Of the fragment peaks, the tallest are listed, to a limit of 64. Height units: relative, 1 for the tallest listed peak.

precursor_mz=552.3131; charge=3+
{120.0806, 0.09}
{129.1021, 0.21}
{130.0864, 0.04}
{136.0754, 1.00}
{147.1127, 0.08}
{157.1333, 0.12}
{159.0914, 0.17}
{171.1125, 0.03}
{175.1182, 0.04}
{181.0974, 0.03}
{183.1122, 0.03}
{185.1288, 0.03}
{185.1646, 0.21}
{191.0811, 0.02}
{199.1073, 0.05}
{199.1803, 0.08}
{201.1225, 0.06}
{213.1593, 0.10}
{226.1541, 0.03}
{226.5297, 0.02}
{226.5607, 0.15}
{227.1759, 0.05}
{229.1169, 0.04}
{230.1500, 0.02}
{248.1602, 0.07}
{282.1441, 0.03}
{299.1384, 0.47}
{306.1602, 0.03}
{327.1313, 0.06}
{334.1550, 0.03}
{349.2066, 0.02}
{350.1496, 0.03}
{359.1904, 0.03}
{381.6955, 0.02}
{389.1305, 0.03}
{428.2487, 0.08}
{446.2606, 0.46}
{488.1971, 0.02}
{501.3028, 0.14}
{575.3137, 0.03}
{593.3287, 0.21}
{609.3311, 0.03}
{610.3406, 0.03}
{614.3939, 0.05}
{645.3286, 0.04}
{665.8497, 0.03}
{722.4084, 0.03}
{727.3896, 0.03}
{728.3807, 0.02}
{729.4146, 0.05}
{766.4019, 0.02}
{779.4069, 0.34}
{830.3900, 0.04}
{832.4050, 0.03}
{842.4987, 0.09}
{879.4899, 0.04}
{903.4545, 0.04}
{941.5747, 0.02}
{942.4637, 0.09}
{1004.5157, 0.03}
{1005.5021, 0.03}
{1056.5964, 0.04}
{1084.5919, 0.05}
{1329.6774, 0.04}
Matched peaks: 129.1021 is y1-H2O, 130.0864 is y1-NH3, 147.1127 is y1, 185.1646 is a2, 213.1593 is b2, 501.3028 is y4, 614.3939 is y5, 729.4146 is y6, 842.4987 is y7, 941.5747 is y8, 1056.5964 is y9, 1329.6774 is y12
What it could be:
* VLIDGTDVLDIPKEK	confident, 99%
PTMs: none; Mass error: -0.9 ppm; Matched intensity: 19%; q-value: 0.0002; Protein: ABC-type cobalt transport system, ATPase component (Ferpe_1686, H9UE01); Taxon: Fervidobacterium pennivorans; Measured neutral mass: 1653.917 Da
Looks chimeric with: YYWFPTTK (2+, m/z 553.27): 248.1602 is y2, 327.1313 is b2, 349.2066 is y3, 446.2606 is y4, 593.3287 is y5, 779.4069 is y6

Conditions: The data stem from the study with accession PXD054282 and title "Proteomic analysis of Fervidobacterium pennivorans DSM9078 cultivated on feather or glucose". Source species: Fervidobacterium pennivorans DSM 9078. The digesting enzyme was trypsin. Instrument used: Orbitrap Exploris 480.